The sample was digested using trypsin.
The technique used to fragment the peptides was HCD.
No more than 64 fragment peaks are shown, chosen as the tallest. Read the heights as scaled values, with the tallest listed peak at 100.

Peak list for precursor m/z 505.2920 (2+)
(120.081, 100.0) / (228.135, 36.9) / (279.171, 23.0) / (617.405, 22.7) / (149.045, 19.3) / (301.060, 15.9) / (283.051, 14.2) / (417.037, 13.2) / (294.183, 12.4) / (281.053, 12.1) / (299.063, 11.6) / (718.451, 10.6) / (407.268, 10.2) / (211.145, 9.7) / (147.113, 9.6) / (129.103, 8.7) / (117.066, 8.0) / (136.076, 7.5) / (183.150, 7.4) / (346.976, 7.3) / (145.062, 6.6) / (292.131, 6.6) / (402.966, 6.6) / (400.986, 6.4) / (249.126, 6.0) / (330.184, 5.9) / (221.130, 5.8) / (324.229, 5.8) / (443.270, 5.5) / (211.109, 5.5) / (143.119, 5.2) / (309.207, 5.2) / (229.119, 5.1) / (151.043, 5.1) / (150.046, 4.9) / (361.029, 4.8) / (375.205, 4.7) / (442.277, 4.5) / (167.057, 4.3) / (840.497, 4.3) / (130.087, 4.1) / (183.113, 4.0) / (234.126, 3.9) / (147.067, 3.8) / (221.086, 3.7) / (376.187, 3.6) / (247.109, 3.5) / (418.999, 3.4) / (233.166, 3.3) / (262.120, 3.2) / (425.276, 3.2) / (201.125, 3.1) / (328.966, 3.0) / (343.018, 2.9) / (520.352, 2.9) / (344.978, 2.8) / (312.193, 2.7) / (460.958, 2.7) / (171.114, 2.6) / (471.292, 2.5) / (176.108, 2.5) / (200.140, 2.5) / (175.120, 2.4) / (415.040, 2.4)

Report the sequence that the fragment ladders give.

With a charge of 2+, the precursor at m/z 505.2920 amounts to 1008.569 Da as a neutral molecule.

y ladder as read from the C-terminus, with water plus a proton (19.018) as the base:
y1 147.113: +128.095 = K
y2 294.183: +147.070 = F
y3 407.268: +113.085 = L/I
y4 520.352: +113.084 = L/I
y5 617.405: +97.053 = P
y6 718.451: +101.046 = T
MH+ minus the last y ion: 291.13 = a gap that may be Q + Y (this step gives no order)

b series, N-terminal residue first, counted from a proton (1.007):
b2 145.062: +144.055 = a gap that may be G + S (this step gives no order)
b3 292.131: +147.069 = F

That gives [144.055]FTPLLFK; these steps do not settle the rest. Any L could be I.

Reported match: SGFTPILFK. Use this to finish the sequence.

- SG: calculated 144.053, observed 144.055
Peptide mass: 1008.564 Da (calculated).

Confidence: 0.99
Peak labels:
* 117.066 = a(2)
* 120.081 = Imm-F
* 129.103 = y(1)-H2O
* 130.087 = y(1)-NH3
* 145.062 = b(2)
* 147.113 = y(1)
* 292.131 = b(3)
* 294.183 = y(2)
* 309.207 = y(5)²⁺
* 312.193 = int(TPI)
* 324.229 = int(PIL)
* 407.268 = y(3)
* 425.276 = int(TPIL)
* 520.352 = y(4)
* 617.405 = y(5)
* 718.451 = y(6)